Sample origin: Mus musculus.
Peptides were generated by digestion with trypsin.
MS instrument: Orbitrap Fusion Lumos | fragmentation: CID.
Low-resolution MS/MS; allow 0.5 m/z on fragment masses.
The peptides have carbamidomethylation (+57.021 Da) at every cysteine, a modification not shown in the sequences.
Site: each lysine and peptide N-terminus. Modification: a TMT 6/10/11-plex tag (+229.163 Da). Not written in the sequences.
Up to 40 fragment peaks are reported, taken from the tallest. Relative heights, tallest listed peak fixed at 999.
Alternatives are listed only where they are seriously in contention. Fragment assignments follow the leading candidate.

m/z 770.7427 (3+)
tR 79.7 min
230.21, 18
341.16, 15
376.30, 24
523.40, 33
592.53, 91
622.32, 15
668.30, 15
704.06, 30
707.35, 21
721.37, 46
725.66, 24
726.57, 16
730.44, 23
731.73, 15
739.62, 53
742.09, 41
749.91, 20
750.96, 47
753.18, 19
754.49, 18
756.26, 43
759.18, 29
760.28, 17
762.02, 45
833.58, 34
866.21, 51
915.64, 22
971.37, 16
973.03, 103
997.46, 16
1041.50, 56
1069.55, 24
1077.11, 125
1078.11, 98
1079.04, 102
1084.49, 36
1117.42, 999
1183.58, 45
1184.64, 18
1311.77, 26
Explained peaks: none
Best match: no reliable match
Observed mass: 2309.206 Da